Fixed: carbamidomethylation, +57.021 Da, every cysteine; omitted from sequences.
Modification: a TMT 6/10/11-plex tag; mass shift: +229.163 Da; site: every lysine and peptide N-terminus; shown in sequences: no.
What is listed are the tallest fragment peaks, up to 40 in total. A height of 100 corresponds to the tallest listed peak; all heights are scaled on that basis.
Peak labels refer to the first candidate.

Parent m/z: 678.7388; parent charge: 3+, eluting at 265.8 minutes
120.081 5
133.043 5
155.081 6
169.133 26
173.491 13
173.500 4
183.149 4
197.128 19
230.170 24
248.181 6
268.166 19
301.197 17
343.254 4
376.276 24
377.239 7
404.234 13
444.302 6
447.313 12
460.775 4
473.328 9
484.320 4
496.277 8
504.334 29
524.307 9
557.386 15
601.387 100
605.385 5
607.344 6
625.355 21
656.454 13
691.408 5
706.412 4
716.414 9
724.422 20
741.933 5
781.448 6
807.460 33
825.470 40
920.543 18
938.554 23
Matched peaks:
120.081: imm. F
155.081: int. PG
169.133: int. PV-CO
197.128: int. PV
230.170: cleaved tag
268.166: int. PVA
301.197: y4^2+
376.276: y1
377.239: b1
447.313: y2
496.277: int. PVALD
504.334: y3
524.307: b2
601.387: y4
607.344: b3-H2O
625.355: b3
706.412: b4-H2O
716.414: y5
724.422: b4
807.460: b5-H2O
825.470: b5
920.543: b6-H2O
938.554: b6
Sequence: FFTVTLPVALDPGAK
Probability: 99%
Next best: none
PTMs: only the fixed ones; Formula: C92[13C]8H158N18[15N]2O24; Error: -1.0 ppm; Bond coverage: 11 of 14; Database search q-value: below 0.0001; Order not fixed by the main ion series: P7-L10

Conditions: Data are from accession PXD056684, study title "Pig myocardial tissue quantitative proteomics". Sample source (organism): Sus scrofa domesticus. Digested with trypsin. Mass spectrometer Orbitrap Fusion, fragmentation HCD.